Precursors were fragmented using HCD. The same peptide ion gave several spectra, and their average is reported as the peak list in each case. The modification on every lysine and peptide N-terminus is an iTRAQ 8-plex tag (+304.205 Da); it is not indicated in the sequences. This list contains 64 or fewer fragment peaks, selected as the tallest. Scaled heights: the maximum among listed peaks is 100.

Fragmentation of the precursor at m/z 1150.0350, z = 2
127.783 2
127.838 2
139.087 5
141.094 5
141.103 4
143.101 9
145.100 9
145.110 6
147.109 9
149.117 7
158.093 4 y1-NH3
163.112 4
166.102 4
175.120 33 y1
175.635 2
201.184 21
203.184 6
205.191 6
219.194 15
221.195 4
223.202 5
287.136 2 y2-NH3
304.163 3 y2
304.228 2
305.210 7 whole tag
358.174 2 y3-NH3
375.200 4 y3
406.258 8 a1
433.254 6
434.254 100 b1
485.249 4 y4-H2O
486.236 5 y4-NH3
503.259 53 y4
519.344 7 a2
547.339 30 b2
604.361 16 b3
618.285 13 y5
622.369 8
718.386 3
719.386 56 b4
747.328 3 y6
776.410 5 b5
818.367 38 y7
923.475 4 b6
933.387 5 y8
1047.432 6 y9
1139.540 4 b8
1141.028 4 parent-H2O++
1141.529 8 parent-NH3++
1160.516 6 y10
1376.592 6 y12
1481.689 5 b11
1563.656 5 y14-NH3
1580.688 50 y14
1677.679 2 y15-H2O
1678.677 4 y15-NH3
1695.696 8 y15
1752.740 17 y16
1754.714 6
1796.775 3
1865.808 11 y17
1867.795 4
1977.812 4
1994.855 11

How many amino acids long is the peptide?
Length: 18 residues.

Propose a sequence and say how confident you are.
EIGN(+0.98)GFSELNDAEDQAER (99%)

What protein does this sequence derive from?
Lysine--tRNA ligase, heat inducible (lysU, P0A8N5), residues 422 to 439.